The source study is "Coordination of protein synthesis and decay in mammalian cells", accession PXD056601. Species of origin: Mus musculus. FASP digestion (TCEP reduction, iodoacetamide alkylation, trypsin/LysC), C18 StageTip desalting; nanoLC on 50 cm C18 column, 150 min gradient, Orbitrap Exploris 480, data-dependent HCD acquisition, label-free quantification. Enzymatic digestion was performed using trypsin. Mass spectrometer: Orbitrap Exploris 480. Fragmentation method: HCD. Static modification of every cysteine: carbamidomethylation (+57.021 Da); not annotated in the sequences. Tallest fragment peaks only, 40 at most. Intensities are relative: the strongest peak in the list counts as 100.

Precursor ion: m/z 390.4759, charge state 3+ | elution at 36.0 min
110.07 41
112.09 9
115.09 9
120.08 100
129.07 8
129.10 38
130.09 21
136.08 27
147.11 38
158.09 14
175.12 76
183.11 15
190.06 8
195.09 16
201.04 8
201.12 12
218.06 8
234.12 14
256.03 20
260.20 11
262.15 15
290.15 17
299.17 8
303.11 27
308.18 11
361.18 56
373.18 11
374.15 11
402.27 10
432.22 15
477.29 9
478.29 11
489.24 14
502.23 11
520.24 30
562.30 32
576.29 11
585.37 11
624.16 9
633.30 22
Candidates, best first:
1. GGNIGDGGGAADR + an iron(III) ion in place of three protons (+52.911 Da) (site open), probability 0.90
Protein: Transitional endoplasmic reticulum ATPase (Vcp, Q01853)
Location: 587-599
Taxon: Mus musculus
Neutral mass: 1168.406 Da
Labelled peaks:
| m/z | ion |
|---|---|
| 175.12 | y1 |
| 290.15 | y2 |
| 361.18 | y3 |
| 432.22 | y4 |
| 489.24 | y5 |
| 624.16 | b7 |
| 158.09 | y1-17 |
| 112.09 | imm(R-17) |